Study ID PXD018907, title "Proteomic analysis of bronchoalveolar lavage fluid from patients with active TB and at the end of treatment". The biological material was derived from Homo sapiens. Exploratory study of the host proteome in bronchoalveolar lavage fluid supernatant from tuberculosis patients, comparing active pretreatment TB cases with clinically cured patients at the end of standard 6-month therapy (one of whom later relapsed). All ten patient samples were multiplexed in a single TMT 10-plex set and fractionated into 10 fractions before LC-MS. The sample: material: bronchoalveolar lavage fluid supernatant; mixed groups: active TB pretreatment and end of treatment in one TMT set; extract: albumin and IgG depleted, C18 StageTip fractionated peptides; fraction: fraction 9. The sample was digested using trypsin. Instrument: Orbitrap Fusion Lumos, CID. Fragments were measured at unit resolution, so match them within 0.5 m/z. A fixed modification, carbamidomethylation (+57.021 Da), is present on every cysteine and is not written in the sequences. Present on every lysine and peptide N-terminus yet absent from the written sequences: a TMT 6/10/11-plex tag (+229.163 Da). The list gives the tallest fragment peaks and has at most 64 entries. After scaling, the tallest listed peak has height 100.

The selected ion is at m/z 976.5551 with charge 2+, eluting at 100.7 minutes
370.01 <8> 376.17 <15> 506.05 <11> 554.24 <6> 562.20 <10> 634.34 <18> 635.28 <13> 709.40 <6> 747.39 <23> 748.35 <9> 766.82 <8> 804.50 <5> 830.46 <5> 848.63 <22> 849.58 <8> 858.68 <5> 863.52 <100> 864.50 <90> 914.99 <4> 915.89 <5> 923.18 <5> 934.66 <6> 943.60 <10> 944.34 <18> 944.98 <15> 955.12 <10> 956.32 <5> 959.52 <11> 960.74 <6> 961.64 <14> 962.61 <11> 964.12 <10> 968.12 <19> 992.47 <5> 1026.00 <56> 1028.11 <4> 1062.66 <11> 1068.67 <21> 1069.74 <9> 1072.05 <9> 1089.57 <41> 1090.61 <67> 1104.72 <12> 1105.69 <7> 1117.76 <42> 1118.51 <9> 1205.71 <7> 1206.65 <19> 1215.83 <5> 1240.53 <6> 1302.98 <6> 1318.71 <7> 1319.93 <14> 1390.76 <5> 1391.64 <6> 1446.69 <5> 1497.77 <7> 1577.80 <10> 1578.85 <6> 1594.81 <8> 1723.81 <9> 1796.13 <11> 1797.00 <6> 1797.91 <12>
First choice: EFQLTLQPGFWK
Est. probability: 0.99
Modifications: only the fixed ones
Elemental formula: C89[13C]8H144N18[15N]2O22
Calculated mass: 1951.0973 Da
Precursor mass error: -0.9 ppm
Intensity explained: 37%
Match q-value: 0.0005
Assigned peaks:
370.01 <8> [?] 376.17 <15> [y1] 506.05 <11> [b2] 554.24 <6> [?] 562.20 <10> [y2] 634.34 <18> [b3] 635.28 <13> [?] 709.40 <6> [y3] 747.39 <23> [b4] 748.35 <9> [b4 13C] 766.82 <8> [?] 804.50 <5> [?] 830.46 <5> [b5-18] 848.63 <22> [b5] 849.58 <8> [b5 13C] 858.68 <5> [?] 863.52 <100> [y5] 864.50 <90> [?] 914.99 <4> [?] 915.89 <5> [?] 923.18 <5> [?] 934.66 <6> [?] 943.60 <10> [b6-18] 944.34 <18> [?] 944.98 <15> [?] 955.12 <10> [?] 956.32 <5> [?] 959.52 <11> [?] 960.74 <6> [?] 961.64 <14> [b6] 962.61 <11> [b6 13C] 964.12 <10> [?] 968.12 <19> [?] 992.47 <5> [?] 1026.00 <56> [?] 1028.11 <4> [?] 1062.66 <11> [?] 1068.67 <21> [?] 1069.74 <9> [?] 1072.05 <9> [?] 1089.57 <41> [b7] 1090.61 <67> [?] 1104.72 <12> [y7] 1105.69 <7> [y7 13C] 1117.76 <42> [?] 1118.51 <9> [?] 1205.71 <7> [y8] 1206.65 <19> [?] 1215.83 <5> [a9] 1240.53 <6> [?] 1302.98 <6> [?] 1318.71 <7> [y9] 1319.93 <14> [?] 1390.76 <5> [b10] 1391.64 <6> [?] 1446.69 <5> [y10] 1497.77 <7> [?] 1577.80 <10> [?] 1578.85 <6> [?] 1594.81 <8> [?] 1723.81 <9> [?] 1796.13 <11> [?] 1797.00 <6> [?] 1797.91 <12> [?]